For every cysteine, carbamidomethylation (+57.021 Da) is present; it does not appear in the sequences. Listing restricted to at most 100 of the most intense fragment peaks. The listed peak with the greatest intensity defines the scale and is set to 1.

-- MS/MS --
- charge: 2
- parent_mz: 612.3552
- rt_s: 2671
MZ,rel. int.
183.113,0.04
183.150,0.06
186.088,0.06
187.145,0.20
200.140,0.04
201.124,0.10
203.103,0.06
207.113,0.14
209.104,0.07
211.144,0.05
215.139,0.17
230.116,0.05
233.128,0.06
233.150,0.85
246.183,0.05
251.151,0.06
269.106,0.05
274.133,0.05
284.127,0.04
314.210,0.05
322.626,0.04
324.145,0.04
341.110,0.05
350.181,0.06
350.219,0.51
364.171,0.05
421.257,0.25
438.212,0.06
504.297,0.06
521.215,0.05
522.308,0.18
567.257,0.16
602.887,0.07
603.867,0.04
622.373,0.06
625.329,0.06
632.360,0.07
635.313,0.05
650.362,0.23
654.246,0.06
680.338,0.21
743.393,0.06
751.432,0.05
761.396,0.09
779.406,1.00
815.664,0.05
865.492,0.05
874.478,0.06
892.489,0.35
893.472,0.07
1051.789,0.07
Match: VLHATQELVTL (secure, 99%)
Mods: none; Molecular formula: C55H94N14O17; Precursor mass error: +3.0 ppm; Explained intensity: 64%; Cleavages seen: 7 of 10; Measured neutral mass: 1222.696 Da; Order taken from the database: V1-H3, T10-L11
Peak identities: 779.406: b7+, 233.150: y2+, 350.219: b3+, 892.489: b8+, 421.257: b4+, 650.362: b6+, 522.308: b5+, 215.139: y2-H2O+, 201.124: int. VT, 761.396: b7-H2O+, 209.104: int. HA, 504.297: b5-H2O+, 438.212: int. HATQ, 251.151: int. LH, 230.116: int. TQ, 314.210: y3-H2O+, 183.113: int. VT-H2O

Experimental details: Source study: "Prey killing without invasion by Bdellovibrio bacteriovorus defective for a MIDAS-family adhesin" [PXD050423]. Sample details: organism: Escherichia coli prey with Bdellovibrio bacteriovorus predator; strain: B. bacteriovorus HD100 Δbd0875 on E. coli S17-1; material: empty bdelloplasts enriched by Percoll gradient; genotype: predator deletion of bd0875 (MIDAS adhesin). Digest: trypsin. Fragmentation: HCD; instrument: Q Exactive.